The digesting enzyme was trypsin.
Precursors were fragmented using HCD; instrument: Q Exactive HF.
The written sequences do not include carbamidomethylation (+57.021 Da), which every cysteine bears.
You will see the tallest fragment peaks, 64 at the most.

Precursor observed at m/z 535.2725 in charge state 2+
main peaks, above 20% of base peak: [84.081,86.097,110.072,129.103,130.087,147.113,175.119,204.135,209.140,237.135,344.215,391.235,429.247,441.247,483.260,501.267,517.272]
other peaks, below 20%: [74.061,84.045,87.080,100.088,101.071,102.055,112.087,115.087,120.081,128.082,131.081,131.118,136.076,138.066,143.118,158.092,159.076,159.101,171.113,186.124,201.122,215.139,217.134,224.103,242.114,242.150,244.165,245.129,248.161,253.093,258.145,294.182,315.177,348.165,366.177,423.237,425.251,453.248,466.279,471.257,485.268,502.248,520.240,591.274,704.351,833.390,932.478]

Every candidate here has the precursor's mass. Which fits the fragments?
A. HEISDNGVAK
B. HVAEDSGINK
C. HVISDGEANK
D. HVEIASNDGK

Option D: HVEIASNDGK.

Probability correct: 90%
Fragment annotation: 84.045 -> imm(E-18), 84.081 -> imm(K-17), 86.097 -> imm(L/I), 102.055 -> imm(E), 110.072 -> imm(H), 129.103 -> y1-18, 130.087 -> y1-17, 147.113 -> y1, 186.124 -> y2-18, 204.135 -> y2, 209.140 -> a2, 237.135 -> b2, 348.165 -> b3-18, 366.177 -> b3, 520.240 -> y5, 591.274 -> y6, 704.351 -> y7, 932.478 -> y9